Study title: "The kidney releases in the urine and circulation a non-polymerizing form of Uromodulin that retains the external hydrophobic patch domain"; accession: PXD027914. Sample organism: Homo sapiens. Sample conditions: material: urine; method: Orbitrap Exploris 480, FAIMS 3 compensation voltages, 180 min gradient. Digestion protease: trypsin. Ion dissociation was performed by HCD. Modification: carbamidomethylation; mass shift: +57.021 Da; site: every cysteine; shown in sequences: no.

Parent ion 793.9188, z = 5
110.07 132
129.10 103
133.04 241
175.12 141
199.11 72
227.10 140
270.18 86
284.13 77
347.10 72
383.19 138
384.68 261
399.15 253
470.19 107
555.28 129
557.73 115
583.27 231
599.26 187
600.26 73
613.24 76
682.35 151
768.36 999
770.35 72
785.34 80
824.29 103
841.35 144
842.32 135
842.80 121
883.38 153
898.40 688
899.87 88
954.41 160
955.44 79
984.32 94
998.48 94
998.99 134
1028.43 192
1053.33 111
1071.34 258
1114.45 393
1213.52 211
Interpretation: GD(-h2o)GWHCECSPGSCGPGLDCVPEGDALVCADPCQAHR
How sure: 0.20
Also possible: GDGWHCE(-h2o)CSPGSCGPGLDCVPEGDALVCADPCQAHR (confidence 0.15)
The peaks do not settle the modification site.
Measured neutral mass: 3964.558 Da
Marked peaks, taking the likeliest candidate:
  175.12 y1
  768.36 y6
  384.68 y6^2
  883.38 y7
  954.41 y8
  1114.45 y9
  557.73 y9^2
  1213.52 y10
  785.34 y14^2
  898.40 y16^2
  599.26 y16^3
  824.29 b7
  984.32 b8
  1071.34 b9
  841.35 y15-NH3^2
  1053.33 b9-H2O
  199.11 internal PE-CO
  227.10 internal PE
  284.13 internal PEG
  347.10 internal CAD
  383.19 internal PGLD
  399.15 internal PEGD
  470.19 internal PEGDA
  583.27 internal PEGDAL
  110.07 immonium H
  133.04 immonium C(cam)